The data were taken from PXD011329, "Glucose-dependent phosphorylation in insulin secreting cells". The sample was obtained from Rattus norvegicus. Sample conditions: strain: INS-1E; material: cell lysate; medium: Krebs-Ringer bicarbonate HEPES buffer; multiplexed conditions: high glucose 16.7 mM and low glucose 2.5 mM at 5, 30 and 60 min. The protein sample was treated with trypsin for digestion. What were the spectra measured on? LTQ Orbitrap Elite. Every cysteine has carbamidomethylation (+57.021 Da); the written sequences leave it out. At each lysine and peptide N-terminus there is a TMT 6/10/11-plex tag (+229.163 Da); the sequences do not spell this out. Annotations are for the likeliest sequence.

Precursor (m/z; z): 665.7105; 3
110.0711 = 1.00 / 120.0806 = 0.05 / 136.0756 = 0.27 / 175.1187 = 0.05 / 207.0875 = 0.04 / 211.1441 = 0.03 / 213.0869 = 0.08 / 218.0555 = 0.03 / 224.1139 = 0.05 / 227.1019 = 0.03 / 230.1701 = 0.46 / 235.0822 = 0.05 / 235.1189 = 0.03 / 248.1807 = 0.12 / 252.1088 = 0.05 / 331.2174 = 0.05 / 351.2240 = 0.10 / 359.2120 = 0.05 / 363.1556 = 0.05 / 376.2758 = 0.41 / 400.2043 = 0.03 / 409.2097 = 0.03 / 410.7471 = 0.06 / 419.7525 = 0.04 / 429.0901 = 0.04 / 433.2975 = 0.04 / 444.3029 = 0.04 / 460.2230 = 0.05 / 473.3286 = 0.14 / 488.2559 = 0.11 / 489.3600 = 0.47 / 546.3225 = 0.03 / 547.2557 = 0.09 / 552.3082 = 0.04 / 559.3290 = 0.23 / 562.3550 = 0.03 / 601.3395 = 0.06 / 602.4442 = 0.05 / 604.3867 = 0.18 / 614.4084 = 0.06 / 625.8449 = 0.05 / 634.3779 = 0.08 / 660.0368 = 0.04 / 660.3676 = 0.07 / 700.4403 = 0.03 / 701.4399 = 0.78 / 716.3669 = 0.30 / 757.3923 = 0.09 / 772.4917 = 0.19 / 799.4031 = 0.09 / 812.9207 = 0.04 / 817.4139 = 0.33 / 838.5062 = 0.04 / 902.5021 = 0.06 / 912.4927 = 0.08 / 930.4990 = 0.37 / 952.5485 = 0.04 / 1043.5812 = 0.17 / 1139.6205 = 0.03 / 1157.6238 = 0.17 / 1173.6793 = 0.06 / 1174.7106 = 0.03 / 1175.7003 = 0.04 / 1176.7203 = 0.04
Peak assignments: 376.2758 = y_1; 489.3600 = y_2; 604.3867 = y_3; 701.4399 = y_4; 351.2240 = y_4(2+); 838.5062 = y_5; 419.7525 = y_5(2+); 952.5485 = y_6; 359.2120 = b_1; 488.2559 = b_2; 601.3395 = b_3; 716.3669 = b_4; 817.4139 = b_5; 930.4990 = b_6; 1043.5812 = b_7; 1157.6238 = b_8; 410.7471 = y_5-H2O(2+); 799.4031 = b_5-H2O; 912.4927 = b_6-H2O; 1139.6205 = b_8-H2O; 331.2174 = a_1; 902.5021 = a_6; 660.0368 = p-NH3(3+); 213.0869 = internal-PD; 224.1139 = internal-NH-CO; 235.1189 = internal-HP; 252.1088 = internal-NH; 110.0711 = immonium H; 230.1701 = tag ion; 660.3676 = p-NH3(3+) M+1
Candidate: EELDTLLNHPDIK, 99%
Modifications: only the fixed ones; Mass error: +0.3 ppm; Intensity explained: 72%; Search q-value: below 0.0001; Observed mass: 1994.110 Da